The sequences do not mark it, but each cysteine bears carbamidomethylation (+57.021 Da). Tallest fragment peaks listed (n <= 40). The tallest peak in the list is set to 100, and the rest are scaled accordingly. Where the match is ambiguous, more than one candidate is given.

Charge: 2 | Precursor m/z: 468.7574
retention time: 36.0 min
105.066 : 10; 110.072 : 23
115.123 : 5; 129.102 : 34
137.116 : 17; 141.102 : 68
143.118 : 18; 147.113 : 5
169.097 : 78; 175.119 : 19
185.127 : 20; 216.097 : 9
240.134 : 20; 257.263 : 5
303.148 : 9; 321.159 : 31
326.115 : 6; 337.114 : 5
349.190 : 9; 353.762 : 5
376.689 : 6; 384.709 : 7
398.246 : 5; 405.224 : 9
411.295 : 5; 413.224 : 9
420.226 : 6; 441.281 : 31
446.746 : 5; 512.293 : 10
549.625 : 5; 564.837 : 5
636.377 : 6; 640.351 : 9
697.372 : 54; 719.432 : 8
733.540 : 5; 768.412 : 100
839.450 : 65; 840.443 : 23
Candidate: PAAGGAVHTR
Confidence: very likely
PTMs: none
Molecular formula: C39H65N15O12
Matched intensity: 62%
Backbone bonds with an ion: 7 of 9
Protein match: T-cell surface glycoprotein CD8 alpha chain (CD8A, P01732)
Taxon: Homo sapiens
Measured neutral mass: 935.500 Da
Residues whose order the peaks leave open: G5-A6, H8-T9
Peak annotations:
110.07	imm. H
141.10	a2
169.10	b2
175.12	y1
240.13	b3
349.19	y7(2+)
384.71	y8(2+)
413.22	y3
420.23	y9(2+)
512.29	y4
640.35	y6
697.37	y7
768.41	y8
839.45	y9

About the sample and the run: Source species: Homo sapiens. Sample conditions: material: formalin-fixed paraffin-embedded tumor tissue; clinical group: diffuse large B-cell lymphoma; mixed: patient tumor and super-SILAC cell line standard; extract: tryptic peptides, strong anion exchange fractionation. Digestion: trypsin. The method of fragmentation was HCD.